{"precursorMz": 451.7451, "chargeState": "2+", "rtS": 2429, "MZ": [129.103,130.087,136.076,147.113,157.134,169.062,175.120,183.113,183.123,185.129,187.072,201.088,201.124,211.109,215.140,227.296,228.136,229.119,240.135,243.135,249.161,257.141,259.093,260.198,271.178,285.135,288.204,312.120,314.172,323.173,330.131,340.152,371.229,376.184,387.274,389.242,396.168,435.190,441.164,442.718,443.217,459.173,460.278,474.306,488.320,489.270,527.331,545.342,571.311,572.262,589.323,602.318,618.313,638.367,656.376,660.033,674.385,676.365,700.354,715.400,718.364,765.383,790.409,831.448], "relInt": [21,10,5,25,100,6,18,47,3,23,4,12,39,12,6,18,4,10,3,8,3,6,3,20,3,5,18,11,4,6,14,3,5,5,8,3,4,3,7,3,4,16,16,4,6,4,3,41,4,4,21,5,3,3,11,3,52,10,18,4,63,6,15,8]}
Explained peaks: 147.113 [y1 +K]; 260.198 [y2 +I]; 389.242 [y3 +E]; 460.278 [y4 +A]; 589.323 [y5 +E]; 718.364 [y6 +E]; 831.448 [y7 +L]; 185.129 [b2 +AL]; 314.172 [b3 +E]; 443.217 [b4 +E]; 129.103 [y1-H2O]; 130.087 [y1-NH3]; 371.229 [y3-H2O]; 571.311 [y5-H2O]; 700.354 [y6-H2O]; 157.134 [a2]; 312.120 [int. EEA-H2O]; 330.131 [int. EEA]; 459.173 [int. EEAE]
Top candidate: ALEEAEIK, probability 99%
Precursor error: -0.0 ppm | Explained intensity: 46% | Bond coverage: 7 of 7 | Observed mass: 901.476 Da

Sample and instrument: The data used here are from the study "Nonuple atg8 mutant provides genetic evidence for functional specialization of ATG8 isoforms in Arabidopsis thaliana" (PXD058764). The sample was obtained from Arabidopsis thaliana. The study tests whether the nine ATG8 isoforms of Arabidopsis thaliana have specialised functions, using a nonuple atg8 mutant complemented with single isoforms. Proximity labelling proteomics (TurboID fused to ATG8A or ATG8H, with TurboID alone as control) in seedlings under nitrogen starvation or control medium identifies isoform-specific interactors. Recorded for this sample: strain: Col-0; material: seedlings, 7-day-old; extract: streptavidin pull-down of biotinylated proteins, on-bead trypsin digest. The protease used was trypsin. Data were collected with HCD fragmentation on Orbitrap Exploris 480.